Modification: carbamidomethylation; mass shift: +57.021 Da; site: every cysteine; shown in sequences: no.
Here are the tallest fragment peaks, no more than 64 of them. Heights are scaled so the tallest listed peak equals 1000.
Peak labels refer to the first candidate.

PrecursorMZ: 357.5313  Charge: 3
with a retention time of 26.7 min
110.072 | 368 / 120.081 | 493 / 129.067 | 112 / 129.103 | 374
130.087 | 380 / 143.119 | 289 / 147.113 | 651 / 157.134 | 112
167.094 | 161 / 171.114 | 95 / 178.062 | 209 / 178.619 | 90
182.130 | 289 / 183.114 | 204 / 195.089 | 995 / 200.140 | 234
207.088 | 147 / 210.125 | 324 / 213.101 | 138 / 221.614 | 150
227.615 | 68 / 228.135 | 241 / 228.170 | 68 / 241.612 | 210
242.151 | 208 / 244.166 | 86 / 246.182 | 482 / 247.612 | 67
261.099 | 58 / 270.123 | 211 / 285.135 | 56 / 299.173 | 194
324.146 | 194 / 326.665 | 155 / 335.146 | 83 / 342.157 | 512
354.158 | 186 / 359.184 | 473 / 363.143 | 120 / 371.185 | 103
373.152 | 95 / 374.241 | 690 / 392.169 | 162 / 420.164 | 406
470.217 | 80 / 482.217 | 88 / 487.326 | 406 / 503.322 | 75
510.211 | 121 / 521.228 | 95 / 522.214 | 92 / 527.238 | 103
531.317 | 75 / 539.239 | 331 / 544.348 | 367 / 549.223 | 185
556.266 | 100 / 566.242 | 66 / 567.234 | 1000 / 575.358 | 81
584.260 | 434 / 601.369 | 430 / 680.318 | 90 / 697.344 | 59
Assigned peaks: {"147.113": "y1+ +K", "246.182": "y2+ +V", "374.241": "y3+ +Q", "487.326": "y4+ +I", "244.166": "y4++", "544.348": "y5+ +G", "601.369": "y6+ +G", "195.089": "b2+ +GH", "342.157": "b3+ +F", "470.217": "b4+ +Q", "527.238": "b5+ +G", "584.260": "b6+ +G", "697.344": "b7+ +I", "129.103": "y1-H2O+", "130.087": "y1-NH3+", "228.170": "y2-H2O+", "324.146": "b3-H2O+", "510.211": "b5-NH3+", "567.234": "b6-NH3+", "680.318": "b7-NH3+", "167.094": "a2+", "556.266": "a6+", "143.119": "int. GI-CO", "171.114": "int. GI", "200.140": "int. QV-CO", "228.135": "int. QV", "242.151": "int. IQ", "285.135": "int. HF", "299.173": "int. GIQ", "110.072": "imm. H", "120.081": "imm. F"}
Sequence: GHFQGGIQVK, probability 99%
Monoisotopic mass: 1069.5669 Da
Precursor error: +4.8 ppm
Intensity explained: 65%
Source protein: Protein DBF4 homolog A (DBF4, Q9UBU7)
Taxon: Homo sapiens
Residues the ladder does not order: G1-H2

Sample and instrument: This one is from Homo sapiens. Digested with trypsin. Peptide fragmentation: HCD.